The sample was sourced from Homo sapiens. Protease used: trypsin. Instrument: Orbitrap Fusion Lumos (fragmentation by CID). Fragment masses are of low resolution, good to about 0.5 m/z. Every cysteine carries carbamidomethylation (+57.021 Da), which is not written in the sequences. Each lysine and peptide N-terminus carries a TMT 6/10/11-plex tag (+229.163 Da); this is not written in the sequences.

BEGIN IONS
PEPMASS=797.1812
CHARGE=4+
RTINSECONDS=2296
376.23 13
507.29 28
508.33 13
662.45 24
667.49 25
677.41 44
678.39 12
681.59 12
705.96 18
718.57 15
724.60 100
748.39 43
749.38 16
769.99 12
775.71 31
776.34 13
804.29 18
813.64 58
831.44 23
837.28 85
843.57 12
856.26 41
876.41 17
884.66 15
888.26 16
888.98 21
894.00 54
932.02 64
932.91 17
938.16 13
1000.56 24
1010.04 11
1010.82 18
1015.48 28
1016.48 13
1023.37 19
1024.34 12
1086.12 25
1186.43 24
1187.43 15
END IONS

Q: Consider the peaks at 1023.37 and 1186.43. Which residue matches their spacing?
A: The gap equals 163.06 and corresponds to tyrosine (Y), which has a residue mass of 163.06.

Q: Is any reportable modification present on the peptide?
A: None to report.

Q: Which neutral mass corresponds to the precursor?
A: The m/z less the proton mass (1.00728), all multiplied by 4, is 3184.696 Da.

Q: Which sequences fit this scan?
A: LGEEAFFYHSNCKEPGIAGLMK
Probability: 0.90

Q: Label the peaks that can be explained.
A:
376.23 y_1
507.29 y_2
662.45 b_9^2
667.49 y_14^3
677.41 y_4
678.39 y_4 M+1
681.59 b_13^3
705.96 b_10^2
724.60 b_14^3
748.39 y_5
749.38 y_5 M+1
775.71 b_16^3
813.64 b_17^3
831.44 y_11^2
837.28 b_18^3
856.26 b_19^3
876.41 b_6
888.98 y_12^2
894.00 b_20^3
932.02 y_13^2
1000.56 y_14^2
1015.48 y_8
1016.48 y_8 M+1
1023.37 b_7
1024.34 b_7 M+1
1086.12 b_14^2
1186.43 b_8
1187.43 b_8 M+1

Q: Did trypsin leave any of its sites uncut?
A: After K13; 1 in total.

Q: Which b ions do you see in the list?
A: b6, b7, b8, b9, b10, b13, b14, b16, b17, b18, b19 and b20.